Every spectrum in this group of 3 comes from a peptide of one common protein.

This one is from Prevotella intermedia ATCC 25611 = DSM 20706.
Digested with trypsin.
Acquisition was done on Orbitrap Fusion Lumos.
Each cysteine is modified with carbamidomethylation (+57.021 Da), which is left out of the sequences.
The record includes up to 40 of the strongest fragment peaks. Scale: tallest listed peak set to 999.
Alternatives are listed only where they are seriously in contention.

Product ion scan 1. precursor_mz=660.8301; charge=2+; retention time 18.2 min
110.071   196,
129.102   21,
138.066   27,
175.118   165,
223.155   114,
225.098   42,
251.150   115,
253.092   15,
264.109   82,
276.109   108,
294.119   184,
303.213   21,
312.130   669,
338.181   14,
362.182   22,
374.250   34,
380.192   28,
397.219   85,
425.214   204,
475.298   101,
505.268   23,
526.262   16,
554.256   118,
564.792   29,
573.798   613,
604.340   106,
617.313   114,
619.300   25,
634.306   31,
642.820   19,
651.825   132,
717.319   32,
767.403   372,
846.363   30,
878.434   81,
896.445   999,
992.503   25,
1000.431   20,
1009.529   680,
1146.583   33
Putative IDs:
  SSHIEYETAKR - 99%
Annotation: 175.118 = y1 +R, 303.213 = y2 +K, 374.250 = y3 +A, 475.298 = y4 +T, 604.340 = y5 +E, 767.403 = y6 +Y, 896.445 = y7 +E, 1009.529 = y8 +I, 505.268 = y8++, 1146.583 = y9 +H, 573.798 = y9++, 617.313 = y10++ +S, 312.130 = b3 +SSH, 425.214 = b4 +I, 554.256 = b5 +E, 717.319 = b6 +Y, 846.363 = b7 +E, 878.434 = y7-H2O, 992.503 = y8-NH3, 564.792 = y9-H2O++, 294.119 = b3-H2O, 1000.431 = b9-H2O, 397.219 = a4, 526.262 = a5, 651.825 = prec-H2O++, 223.155 = internal-HI-CO, 225.098 = internal-SH, 251.150 = internal-HI, 338.181 = internal-SHI, 362.182 = internal-HIE-H2O, 380.192 = internal-HIE, 110.071 = imm. H

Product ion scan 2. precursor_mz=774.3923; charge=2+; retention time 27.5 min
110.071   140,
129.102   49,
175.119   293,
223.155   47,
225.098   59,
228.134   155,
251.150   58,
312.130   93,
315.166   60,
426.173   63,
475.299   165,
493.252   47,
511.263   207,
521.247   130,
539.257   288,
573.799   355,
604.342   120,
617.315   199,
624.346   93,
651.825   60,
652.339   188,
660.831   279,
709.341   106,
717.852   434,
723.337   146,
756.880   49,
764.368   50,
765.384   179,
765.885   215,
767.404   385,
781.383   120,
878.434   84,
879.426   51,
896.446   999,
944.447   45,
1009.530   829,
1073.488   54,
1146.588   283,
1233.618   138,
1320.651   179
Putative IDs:
  INSSHIEYETAKR - 99%
Annotation: 175.119 = y1 +R, 475.299 = y4 +TAK, 604.342 = y5 +E, 767.404 = y6 +Y, 896.446 = y7 +E, 1009.530 = y8 +I, 1146.588 = y9 +H, 573.799 = y9++, 1233.618 = y10 +S, 617.315 = y10++, 1320.651 = y11 +S, 660.831 = y11++, 717.852 = y12++ +N, 228.134 = b2 +IN, 315.166 = b3 +S, 539.257 = b5 +SH, 652.339 = b6 +I, 781.383 = b7 +E, 944.447 = b8 +Y, 1073.488 = b9 +E, 878.434 = y7-H2O, 879.426 = y7-NH3, 651.825 = y11-H2O++, 709.341 = y12-NH3++, 521.247 = b5-H2O, 511.263 = a5, 624.346 = a6, 765.384 = prec-H2O++, 765.885 = prec-NH3++, 223.155 = internal-HI-CO, 225.098 = internal-SH, 251.150 = internal-HI, 312.130 = internal-SSH, 426.173 = internal-NSSH, 110.071 = imm. H

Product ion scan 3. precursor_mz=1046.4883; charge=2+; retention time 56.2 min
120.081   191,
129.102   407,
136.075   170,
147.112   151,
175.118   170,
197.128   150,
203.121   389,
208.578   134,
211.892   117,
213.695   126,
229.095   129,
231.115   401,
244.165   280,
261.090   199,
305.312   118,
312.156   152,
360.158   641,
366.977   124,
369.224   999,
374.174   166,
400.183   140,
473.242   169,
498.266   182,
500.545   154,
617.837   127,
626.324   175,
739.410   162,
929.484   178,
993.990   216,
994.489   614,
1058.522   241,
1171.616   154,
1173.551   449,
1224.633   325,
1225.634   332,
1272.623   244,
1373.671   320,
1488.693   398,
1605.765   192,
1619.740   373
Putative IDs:
  VMELMDTVDEW[+3.9949]IQEPPR - 90%
Annotation: 175.118 = y1 +R, 369.224 = y3 +PP, 498.266 = y4 +E, 626.324 = y5 +Q, 739.410 = y6 +I, 929.484 = y7 +W[+3.9949], 1058.522 = y8 +E, 1173.551 = y9 +D, 1272.623 = y10 +V, 1373.671 = y11 +T, 1488.693 = y12 +D, 1619.740 = y13 +M, 231.115 = b2 +VM, 360.158 = b3 +E, 473.242 = b4 +L, 203.121 = a2, 261.090 = internal-ME, 374.174 = internal-MEL

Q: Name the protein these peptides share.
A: Elongation factor Tu (tuf, A0A2A6EK37).

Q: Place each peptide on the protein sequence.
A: INSSHIEYETAKR (65-77), SSHIEYETAKR (67-77), VMELMDTVDEWIQEPPR (190-206).

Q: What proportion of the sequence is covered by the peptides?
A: They account for 30 of the protein's 396 residues (8%).